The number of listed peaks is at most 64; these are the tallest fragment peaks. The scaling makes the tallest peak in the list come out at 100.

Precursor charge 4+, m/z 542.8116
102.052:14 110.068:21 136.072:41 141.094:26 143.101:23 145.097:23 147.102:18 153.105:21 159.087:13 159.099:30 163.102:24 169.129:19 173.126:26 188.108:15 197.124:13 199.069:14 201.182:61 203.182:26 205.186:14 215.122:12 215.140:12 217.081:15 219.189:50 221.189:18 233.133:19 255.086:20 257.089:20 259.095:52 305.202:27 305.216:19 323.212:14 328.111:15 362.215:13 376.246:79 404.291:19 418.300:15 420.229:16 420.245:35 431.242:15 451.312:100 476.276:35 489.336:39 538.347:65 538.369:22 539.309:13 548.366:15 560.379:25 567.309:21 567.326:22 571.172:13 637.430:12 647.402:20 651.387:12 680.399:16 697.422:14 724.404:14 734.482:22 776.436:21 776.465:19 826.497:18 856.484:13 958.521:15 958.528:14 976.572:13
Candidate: [+304.2054]-AIASELSLEDTPVSK[+304.2054]
Assignment confidence: 0.99
Mods: an iTRAQ 8-plex tag on the N-terminus and an iTRAQ 8-plex tag on K15; Chemical formula: C81[13C]14H162N22[15N]2O32; Calculated mass: 2167.2197 Da; Precursor mass error: -1.1 ppm; Backbone bonds with an ion: 10 of 14; Order not fixed by the main ion series: L6-S7, L8-T11
Marked peaks: 376.246 [b1], 451.312 [y1], 489.336 [b2], 538.347 [y2], 560.379 [b3], 637.430 [y3], 647.402 [b4], 734.482 [y4], 776.436 [b5], 976.572 [b7]

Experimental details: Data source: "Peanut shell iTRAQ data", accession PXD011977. Material from Arachis hypogaea was analysed. Sample details: run type: fraction series; material: shell; extract: high-pH reversed-phase peptide fraction; itraq channels: mixed treatment conditions. The peptides result from digestion with trypsin. Instrument of acquisition: TripleTOF 5600.